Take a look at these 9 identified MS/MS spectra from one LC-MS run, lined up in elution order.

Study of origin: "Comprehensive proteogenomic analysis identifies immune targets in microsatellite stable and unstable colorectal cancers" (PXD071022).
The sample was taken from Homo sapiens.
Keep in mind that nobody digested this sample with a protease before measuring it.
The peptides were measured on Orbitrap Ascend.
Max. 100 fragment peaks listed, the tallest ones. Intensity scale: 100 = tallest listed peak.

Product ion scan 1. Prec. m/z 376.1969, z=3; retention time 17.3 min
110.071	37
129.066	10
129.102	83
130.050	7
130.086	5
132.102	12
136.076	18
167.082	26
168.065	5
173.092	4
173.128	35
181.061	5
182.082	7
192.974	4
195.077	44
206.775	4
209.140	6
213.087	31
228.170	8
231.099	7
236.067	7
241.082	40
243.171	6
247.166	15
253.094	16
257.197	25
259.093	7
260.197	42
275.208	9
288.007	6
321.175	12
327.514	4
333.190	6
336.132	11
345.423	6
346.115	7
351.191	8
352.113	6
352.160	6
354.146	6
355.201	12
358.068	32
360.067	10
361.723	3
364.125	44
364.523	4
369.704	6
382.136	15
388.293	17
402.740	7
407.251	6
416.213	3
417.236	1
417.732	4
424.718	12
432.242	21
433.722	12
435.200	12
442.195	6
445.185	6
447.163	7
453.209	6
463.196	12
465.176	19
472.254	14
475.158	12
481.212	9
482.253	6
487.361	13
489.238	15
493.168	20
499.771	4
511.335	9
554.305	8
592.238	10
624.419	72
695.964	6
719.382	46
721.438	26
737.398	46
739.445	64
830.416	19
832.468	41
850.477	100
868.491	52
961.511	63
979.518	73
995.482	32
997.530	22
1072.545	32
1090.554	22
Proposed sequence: EEEDHVKKL
Confidence: 99%
Molecular formula: C48H79N13O18; Precursor error: +2.0 ppm; Backbone bonds with an ion: 8 of 8; Species: Homo sapiens
Labelled peaks: 132.102 y1, 260.197 y2, 388.293 y3, 487.361 y4, 624.419 y5, 739.445 y6, 868.491 y7, 997.530 y8, 259.093 b2, 995.482 b8, 243.171 y2-NH3, 721.438 y6-H2O, 850.477 y7-H2O, 979.518 y8-H2O, 241.082 b2-H2O, 489.238 b8-H2O²⁺, 231.099 a2, 352.160 DHV internal, 364.125 EDH-H2O internal, 382.136 EDH internal, 110.071 immonium H

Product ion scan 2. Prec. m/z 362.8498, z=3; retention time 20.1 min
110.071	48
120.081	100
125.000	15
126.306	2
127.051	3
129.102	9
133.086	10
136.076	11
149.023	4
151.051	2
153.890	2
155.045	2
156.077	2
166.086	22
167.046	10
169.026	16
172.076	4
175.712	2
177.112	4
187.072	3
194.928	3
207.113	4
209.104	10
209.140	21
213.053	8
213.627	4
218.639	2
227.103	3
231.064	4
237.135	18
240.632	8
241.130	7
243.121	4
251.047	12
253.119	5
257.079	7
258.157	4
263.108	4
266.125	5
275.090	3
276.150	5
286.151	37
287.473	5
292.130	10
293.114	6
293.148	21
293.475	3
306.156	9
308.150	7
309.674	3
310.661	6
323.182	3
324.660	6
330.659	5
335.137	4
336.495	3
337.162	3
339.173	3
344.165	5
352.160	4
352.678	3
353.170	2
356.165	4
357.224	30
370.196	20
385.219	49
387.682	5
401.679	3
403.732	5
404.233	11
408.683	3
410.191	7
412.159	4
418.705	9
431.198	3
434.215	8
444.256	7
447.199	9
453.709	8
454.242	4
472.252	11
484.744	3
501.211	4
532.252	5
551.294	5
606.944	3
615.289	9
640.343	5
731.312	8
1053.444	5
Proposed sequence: REVSPAHQY
Confidence: 98%
Molecular formula: C47H71N15O15; Precursor error: +2.0 ppm; Backbone bonds with an ion: 4 of 8; Species: Homo sapiens
Labelled peaks: 447.199 y3, 615.289 y5, 308.150 y5²⁺, 286.151 b2, 385.219 b3, 472.252 b4, 640.343 b6, 292.130 y2-H2O, 293.114 y2-NH3, 501.211 y4-NH3, 454.242 b4-H2O, 551.294 b5-H2O, 276.150 b5-H2O²⁺, 258.157 a2, 357.224 a3, 444.256 a4, 306.156 PAH internal, 337.162 AHQ internal, 434.215 PAHQ internal, 110.071 immonium H, 136.076 immonium Y

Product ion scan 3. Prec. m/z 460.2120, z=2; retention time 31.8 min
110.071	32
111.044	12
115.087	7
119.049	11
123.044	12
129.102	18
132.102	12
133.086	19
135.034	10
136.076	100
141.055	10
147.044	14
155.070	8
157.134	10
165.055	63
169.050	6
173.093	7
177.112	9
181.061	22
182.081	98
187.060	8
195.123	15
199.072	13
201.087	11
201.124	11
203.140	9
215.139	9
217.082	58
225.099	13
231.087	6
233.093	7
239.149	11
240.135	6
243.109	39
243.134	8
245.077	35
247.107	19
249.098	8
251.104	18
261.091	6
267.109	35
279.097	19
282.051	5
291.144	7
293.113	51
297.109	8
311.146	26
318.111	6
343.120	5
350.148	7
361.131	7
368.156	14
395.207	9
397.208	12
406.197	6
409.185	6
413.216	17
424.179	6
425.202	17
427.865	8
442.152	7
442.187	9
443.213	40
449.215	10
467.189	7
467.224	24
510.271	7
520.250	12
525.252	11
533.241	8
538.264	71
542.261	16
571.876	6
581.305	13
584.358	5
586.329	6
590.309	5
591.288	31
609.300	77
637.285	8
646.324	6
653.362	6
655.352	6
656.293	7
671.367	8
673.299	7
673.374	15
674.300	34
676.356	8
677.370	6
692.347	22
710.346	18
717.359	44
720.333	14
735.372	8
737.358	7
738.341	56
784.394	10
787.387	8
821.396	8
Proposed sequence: HETVAAEY
Confidence: 99%
Molecular formula: C40H58N10O15; Precursor error: +1.2 ppm; Backbone bonds with an ion: 6 of 7; Species: Homo sapiens
Labelled peaks: 182.081 y1, 267.109 b2, 368.156 b3, 467.224 b4, 538.264 b5, 609.300 b6, 738.341 b7, 293.113 y2-H2O, 249.098 b2-H2O, 350.148 b3-H2O, 449.215 b4-H2O, 520.250 b5-H2O, 591.288 b6-H2O, 720.333 b7-H2O, 581.305 a6, 710.346 a7, 110.071 immonium H, 136.076 immonium Y

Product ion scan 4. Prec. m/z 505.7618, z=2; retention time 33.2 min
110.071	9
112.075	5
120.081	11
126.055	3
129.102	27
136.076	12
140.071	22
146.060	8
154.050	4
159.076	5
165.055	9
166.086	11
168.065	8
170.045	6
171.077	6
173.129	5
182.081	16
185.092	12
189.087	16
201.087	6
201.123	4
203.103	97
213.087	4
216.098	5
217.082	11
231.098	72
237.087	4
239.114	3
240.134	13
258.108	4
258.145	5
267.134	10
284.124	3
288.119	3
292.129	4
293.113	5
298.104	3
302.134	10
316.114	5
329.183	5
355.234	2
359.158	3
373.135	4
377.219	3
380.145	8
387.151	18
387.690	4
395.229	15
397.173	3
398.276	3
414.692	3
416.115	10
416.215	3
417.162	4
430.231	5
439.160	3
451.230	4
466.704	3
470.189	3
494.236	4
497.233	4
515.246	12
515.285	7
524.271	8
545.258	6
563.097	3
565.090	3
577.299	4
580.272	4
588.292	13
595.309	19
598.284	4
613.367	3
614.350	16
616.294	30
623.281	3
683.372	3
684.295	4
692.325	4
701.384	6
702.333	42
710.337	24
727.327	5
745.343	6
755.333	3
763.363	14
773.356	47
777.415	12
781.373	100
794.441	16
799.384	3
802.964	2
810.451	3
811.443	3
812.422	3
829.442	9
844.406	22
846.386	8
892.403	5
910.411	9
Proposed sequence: SEAKVVSQY
Confidence: 99%
Molecular formula: C44H71N11O16; Precursor error: +1.0 ppm; Backbone bonds with an ion: 7 of 8; Species: Homo sapiens
Labelled peaks: 182.081 y1, 397.173 y3, 595.309 y5, 794.441 y7, 217.082 b2, 288.119 b3, 416.215 b4, 515.285 b5, 258.145 b5²⁺, 614.350 b6, 701.384 b7, 829.442 b8, 292.129 y2-H2O, 293.113 y2-NH3, 380.145 y3-NH3, 577.299 y5-H2O, 777.415 y7-NH3, 683.372 b7-H2O, 812.422 b8-NH3, 189.087 a2, 136.076 immonium Y
Likely interfering peptide: TEADAEKTF, charge 2, m/z 506.24; its peaks: 166.086 y1, 231.098 b2, 267.134 y2, 302.134 b3, 395.229 y3, 417.162 b4, 524.271 y4, 710.337 y6, 781.373 y7, 846.386 b8, 910.411 y8

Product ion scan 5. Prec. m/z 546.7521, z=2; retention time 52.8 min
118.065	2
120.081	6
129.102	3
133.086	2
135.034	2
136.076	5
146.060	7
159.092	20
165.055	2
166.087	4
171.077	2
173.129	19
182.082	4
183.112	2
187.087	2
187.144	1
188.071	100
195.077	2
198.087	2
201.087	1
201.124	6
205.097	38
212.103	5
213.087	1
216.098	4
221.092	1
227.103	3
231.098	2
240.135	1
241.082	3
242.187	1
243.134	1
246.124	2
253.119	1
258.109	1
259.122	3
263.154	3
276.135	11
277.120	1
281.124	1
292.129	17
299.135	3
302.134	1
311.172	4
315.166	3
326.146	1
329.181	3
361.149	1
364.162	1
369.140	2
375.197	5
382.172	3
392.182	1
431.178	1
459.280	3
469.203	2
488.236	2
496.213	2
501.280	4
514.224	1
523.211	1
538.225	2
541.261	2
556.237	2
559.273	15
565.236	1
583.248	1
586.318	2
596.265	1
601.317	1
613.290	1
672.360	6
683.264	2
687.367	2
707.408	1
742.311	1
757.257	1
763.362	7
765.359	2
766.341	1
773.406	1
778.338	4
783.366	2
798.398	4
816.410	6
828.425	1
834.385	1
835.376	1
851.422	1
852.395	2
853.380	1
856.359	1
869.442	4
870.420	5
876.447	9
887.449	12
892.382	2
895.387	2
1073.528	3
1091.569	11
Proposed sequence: TVNPNSTSSW
Confidence: 99%
Molecular formula: C46H69N13O18; Precursor error: +1.2 ppm; Backbone bonds with an ion: 5 of 9; Species: Homo sapiens
Labelled peaks: 205.097 y1, 292.129 y2, 778.338 y7, 892.382 y8, 201.124 b2, 315.166 b3, 613.290 b6, 187.087 y1-H2O, 361.149 y3-H2O, 183.112 b2-H2O, 596.265 b6-NH3, 783.366 b8-H2O, 173.129 a2, 281.124 PNS-H2O internal, 299.135 PNS internal, 311.172 VNP internal, 326.146 NPN internal, 159.092 immonium W
Likely interfering peptide: NTIKETEAW, charge 2, m/z 546.27; its peaks: 216.098 b2, 276.135 y2, 329.181 b3, 586.318 b5, 687.367 b6, 763.362 y6, 816.410 b7, 876.447 y7, 887.449 b8

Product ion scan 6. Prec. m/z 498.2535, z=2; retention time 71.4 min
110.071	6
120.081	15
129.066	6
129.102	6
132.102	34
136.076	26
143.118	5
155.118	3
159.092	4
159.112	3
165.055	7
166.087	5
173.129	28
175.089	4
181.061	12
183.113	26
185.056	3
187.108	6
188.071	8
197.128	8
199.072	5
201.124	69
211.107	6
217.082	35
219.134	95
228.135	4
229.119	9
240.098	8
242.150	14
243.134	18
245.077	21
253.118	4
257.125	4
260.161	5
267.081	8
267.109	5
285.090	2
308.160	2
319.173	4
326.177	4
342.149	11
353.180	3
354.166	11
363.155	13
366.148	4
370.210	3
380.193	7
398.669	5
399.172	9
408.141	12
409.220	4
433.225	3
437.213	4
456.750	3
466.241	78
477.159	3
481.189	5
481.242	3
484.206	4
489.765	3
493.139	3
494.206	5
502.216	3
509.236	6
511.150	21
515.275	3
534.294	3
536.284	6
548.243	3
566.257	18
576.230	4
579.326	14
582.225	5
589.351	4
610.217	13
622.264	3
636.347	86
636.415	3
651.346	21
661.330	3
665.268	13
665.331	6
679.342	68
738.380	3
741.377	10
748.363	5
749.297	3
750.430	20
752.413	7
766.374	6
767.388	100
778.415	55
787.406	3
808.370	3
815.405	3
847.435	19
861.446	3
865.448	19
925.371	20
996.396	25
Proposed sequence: EVMGIGRSF
Confidence: 99%
Molecular formula: C43H70N12O13S; Precursor error: +1.9 ppm; Backbone bonds with an ion: 7 of 8; Species: Homo sapiens
Labelled peaks: 166.087 y1, 253.118 y2, 409.220 y3, 466.241 y4, 579.326 y5, 636.347 y6, 767.388 y7, 229.119 b2, 211.107 b2-H2O, 342.149 b3-H2O, 399.172 b4-H2O, 201.124 a2, 228.135 GIG internal, 120.081 immonium F
Likely interfering peptide: LEHEGLVSL, charge 2, m/z 498.77; its peaks: 132.102 y1, 219.134 y2, 243.134 b2, 380.193 b3, 509.236 b4, 566.257 b5, 679.342 b6, 778.415 b7, 865.448 b8

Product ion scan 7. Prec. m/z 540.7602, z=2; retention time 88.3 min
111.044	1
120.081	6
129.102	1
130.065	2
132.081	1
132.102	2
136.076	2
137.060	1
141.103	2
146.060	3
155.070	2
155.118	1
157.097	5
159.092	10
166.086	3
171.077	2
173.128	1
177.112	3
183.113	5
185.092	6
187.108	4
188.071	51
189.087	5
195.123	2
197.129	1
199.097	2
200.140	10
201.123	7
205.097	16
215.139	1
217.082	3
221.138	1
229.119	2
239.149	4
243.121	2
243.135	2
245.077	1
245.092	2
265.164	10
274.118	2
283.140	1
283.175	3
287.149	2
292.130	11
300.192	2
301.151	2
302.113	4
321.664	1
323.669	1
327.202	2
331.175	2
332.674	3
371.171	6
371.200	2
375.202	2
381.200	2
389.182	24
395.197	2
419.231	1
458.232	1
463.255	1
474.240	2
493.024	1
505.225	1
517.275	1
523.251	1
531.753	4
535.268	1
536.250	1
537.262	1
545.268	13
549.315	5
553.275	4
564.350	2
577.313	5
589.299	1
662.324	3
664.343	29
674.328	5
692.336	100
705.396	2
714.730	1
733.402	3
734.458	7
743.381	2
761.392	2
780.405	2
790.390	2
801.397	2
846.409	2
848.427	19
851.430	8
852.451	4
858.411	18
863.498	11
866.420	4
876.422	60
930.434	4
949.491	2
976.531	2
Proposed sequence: DVRSSFPSW
Confidence: 99%
Molecular formula: C49H69N13O15; Precursor error: +2.1 ppm; Backbone bonds with an ion: 7 of 8; Species: Homo sapiens
Labelled peaks: 205.097 y1, 292.130 y2, 389.182 y3, 536.250 y4, 866.420 y7, 371.200 b3, 458.232 b4, 545.268 b5, 692.336 b6, 395.197 b7²⁺, 876.422 b8, 274.118 y2-H2O, 371.171 y3-H2O, 474.240 y8-H2O²⁺, 674.328 b6-H2O, 858.411 b8-H2O, 187.108 a2, 517.275 a5, 664.343 a6, 848.427 a8, 531.753 p-H2O²⁺, 157.097 PS-CO internal, 185.092 PS internal, 331.175 RSS internal, 120.081 immonium F, 159.092 immonium W

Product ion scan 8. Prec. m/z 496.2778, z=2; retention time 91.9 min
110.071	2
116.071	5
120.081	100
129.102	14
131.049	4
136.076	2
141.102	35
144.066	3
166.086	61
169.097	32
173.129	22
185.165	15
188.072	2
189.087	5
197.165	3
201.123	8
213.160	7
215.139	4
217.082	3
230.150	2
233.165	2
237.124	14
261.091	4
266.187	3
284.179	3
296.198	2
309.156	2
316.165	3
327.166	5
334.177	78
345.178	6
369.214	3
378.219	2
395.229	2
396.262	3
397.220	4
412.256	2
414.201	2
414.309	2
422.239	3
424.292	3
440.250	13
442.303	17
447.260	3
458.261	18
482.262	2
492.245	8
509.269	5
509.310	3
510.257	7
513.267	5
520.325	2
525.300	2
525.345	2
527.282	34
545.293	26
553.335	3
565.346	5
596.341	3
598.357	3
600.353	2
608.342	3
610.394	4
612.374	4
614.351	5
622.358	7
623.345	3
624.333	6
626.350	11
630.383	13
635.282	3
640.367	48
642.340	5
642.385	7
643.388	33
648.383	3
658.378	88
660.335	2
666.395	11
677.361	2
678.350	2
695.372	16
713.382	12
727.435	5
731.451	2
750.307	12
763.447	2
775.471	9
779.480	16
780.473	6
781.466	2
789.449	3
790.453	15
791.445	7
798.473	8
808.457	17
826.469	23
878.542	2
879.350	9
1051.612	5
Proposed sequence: DTKISIPAF
Confidence: 99%
Molecular formula: C46H74N10O14; Precursor error: +2.5 ppm; Backbone bonds with an ion: 7 of 8; Species: Homo sapiens
Labelled peaks: 166.086 y1, 237.124 y2, 334.177 y3, 447.260 y4, 775.471 y7, 217.082 b2, 345.178 b3, 458.261 b4, 545.293 b5, 658.378 b6, 378.219 b7²⁺, 826.469 b8, 316.165 y3-H2O, 327.166 b3-H2O, 440.250 b4-H2O, 527.282 b5-H2O, 640.367 b6-H2O, 369.214 b7-H2O²⁺, 808.457 b8-H2O, 189.087 a2, 630.383 a6, 798.473 a8, 141.102 PA-CO internal, 169.097 PA internal, 173.129 IS-CO internal, 201.123 IS internal, 230.150 TK internal, 442.303 KISI internal, 120.081 immonium F

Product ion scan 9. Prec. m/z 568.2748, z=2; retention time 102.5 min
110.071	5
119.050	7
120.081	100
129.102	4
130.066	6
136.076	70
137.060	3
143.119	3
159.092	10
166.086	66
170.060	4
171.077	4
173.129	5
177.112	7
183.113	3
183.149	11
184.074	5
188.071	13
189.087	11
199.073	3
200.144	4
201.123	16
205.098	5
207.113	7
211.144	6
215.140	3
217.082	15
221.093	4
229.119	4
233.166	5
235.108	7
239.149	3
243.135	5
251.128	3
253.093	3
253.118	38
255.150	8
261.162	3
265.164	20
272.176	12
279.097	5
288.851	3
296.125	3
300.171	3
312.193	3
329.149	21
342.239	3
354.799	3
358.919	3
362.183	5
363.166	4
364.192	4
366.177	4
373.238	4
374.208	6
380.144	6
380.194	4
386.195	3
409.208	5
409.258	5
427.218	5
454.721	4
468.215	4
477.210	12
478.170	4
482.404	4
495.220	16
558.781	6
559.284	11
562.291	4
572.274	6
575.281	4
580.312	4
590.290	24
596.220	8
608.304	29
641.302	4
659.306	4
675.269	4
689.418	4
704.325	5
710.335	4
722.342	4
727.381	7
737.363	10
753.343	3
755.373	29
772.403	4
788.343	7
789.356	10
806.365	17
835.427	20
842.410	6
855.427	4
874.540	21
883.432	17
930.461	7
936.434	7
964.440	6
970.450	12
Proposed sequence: EIHDLFQSF
Confidence: 99%
Molecular formula: C53H74N12O16; Precursor error: +0.4 ppm; Backbone bonds with an ion: 7 of 8; Species: Homo sapiens
Labelled peaks: 166.086 y1, 253.118 y2, 243.135 b2, 380.194 b3, 495.220 b4, 608.304 b5, 755.373 b6, 883.432 b7, 235.108 y2-H2O, 363.166 y3-H2O, 362.183 b3-H2O, 477.210 b4-H2O, 590.290 b5-H2O, 737.363 b6-H2O, 215.140 a2, 580.312 a5, 727.381 a6, 366.177 IHD internal, 110.071 immonium H, 120.081 immonium F